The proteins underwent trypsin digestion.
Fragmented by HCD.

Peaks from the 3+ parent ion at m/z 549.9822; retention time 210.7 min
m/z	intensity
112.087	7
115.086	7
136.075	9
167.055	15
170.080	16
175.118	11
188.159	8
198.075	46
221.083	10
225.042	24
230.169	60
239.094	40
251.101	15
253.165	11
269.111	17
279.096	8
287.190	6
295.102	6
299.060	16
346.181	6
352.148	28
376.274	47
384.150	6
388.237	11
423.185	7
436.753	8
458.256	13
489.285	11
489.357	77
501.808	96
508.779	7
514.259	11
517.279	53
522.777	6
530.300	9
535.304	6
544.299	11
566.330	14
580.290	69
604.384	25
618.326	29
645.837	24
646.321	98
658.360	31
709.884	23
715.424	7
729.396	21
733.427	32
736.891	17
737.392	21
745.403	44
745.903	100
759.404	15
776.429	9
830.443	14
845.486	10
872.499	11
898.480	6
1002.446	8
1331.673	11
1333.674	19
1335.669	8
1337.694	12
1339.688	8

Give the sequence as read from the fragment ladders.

Charge 3+ and m/z 549.9822 put the neutral mass of the precursor at 1646.925 Da.

We read the y series from the C-terminus, starting from water plus a proton (19.018):
y1 376.274: +357.256 = K(+229.16)
y2 489.357: +113.083 = L/I
y3 604.384: +115.027 = D
y4 733.427: +129.043 = E
Taking the last y ion from MH+ leaves 914.51 = an unresolved gap

Series: b; read from: N-terminus; start: a proton (1.007):
b1 287.190: +286.183 = G with the terminal +229.16
b2 388.237: +101.047 = T
b3 517.279: +129.042 = E
b4 646.321: +129.042 = E
b5 759.404: +113.083 = L/I

Joining the ladders at b 759.404 and y 733.427: 156.11 = R

matched_peptide = [+229.1629]-GTEELREDLK[+229.1629]; calculated_mass = 1646.924 Da. The ladders do not distinguish L from I.

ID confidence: 0.99
Peaks accounted for:
112.087,Imm-R-NH3
230.169,intact tag
287.190,b(1)
376.274,y(1)
388.237,b(2)
436.753,y(5)-NH3 2+
458.256,b(6) 2+
489.285,a(3)
489.357,y(2)
501.808,y(6) 2+
514.259,b(7)-NH3 2+
517.279,b(3)
522.777,b(7) 2+
544.299,p-NH3 3+
566.330,y(7) 2+
580.290,b(8) 2+
604.384,y(3)
618.326,a(4)
646.321,b(4)
733.427,y(4)
759.404,b(5)
872.499,y(5)-NH3
898.480,b(6)-NH3